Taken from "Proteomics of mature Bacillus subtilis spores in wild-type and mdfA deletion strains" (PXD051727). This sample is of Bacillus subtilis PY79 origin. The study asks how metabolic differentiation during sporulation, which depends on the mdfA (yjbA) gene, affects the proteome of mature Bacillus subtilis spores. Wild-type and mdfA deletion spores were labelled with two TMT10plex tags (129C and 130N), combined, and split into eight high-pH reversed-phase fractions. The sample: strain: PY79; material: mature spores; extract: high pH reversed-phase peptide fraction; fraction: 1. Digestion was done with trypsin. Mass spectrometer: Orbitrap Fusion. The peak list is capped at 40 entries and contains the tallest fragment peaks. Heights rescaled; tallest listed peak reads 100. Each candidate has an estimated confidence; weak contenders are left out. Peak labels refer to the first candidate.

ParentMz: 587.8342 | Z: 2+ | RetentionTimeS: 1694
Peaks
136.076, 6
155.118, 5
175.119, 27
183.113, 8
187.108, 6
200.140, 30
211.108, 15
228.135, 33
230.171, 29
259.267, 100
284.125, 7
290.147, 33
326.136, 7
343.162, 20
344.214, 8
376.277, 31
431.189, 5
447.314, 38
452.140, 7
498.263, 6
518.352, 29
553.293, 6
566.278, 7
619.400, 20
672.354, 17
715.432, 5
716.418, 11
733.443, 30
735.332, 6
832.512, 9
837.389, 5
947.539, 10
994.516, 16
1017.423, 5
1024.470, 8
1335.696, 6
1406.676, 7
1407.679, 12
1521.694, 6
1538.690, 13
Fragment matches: 376.277 = y1 +K[TMT6plex]; 447.314 = y2 +A; 518.352 = y3 +A; 619.400 = y4 +T; 733.443 = y5 +N; 832.512 = y6 +V; 947.539 = y7 +D; 228.135 = b2 +NL; 343.162 = b3 +D; 715.432 = y5-H2O; 716.418 = y5-NH3; 211.108 = b2-NH3; 326.136 = b3-NH3; 200.140 = a2; 230.171 = tag ion
ID: NLDVNTAAK[TMT6plex]
Confidence: confident, 99%
Alternatives: none in contention
Modifications: a TMT 6/10/11-plex tag on K9
Elemental formula: C47[13C]4H88N13[15N]O17
Cleavages seen: 7 of 8
Protein: Vegetative catalase (katA, P26901)
Measured neutral mass: 1173.654 Da
Residues whose order the peaks leave open: N1-L2